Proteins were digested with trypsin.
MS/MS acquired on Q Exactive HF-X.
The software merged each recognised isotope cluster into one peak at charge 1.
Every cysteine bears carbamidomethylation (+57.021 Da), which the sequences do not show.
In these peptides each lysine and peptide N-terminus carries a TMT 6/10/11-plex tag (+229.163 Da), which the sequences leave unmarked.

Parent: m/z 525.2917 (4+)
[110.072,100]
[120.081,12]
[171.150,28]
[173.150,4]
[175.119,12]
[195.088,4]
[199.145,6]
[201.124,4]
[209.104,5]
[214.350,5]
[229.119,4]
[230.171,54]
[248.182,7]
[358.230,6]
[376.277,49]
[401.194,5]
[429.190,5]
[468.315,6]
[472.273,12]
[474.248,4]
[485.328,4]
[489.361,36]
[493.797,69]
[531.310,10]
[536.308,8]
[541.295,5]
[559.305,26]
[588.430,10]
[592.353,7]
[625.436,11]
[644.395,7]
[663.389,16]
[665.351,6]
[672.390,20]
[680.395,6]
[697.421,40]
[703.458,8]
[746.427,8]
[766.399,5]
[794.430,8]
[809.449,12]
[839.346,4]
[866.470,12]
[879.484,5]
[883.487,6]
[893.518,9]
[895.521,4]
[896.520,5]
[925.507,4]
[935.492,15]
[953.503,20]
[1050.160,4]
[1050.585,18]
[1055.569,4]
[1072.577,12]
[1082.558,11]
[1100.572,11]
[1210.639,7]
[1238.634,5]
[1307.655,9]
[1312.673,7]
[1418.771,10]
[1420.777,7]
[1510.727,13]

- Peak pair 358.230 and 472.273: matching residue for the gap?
  They sit 114.043 apart, and that matches asparagine (N) (residue mass 114.043).

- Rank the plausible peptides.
  1. QNSLHGSFHSADVLK	near certain, 99%

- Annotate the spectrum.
  immonium H = 110.07 | immonium F = 120.08 | int(HG) = 195.09 | int(SL) = 201.12 | tag ion = 230.17 | b1 = 358.23 | y1 = 376.28 | int(HGSF) = 429.19 | b2 = 472.27 | y2 = 489.36 | a3 = 531.31 | b3-H2O = 541.30 | b3 = 559.31 | y3 = 588.43 | a4 = 644.40 | b4 = 672.39 | y4 = 703.46 | b5 = 809.45 | b6 = 866.47 | a7 = 925.51 | b7-H2O = 935.49 | b7 = 953.50 | a8 = 1072.58 | b8-H2O = 1082.56 | b8 = 1100.57 | b12 = 1510.73

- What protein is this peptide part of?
  BMP-2-inducible protein kinase (BMP2K, Q9NSY1), residues 1105 to 1119.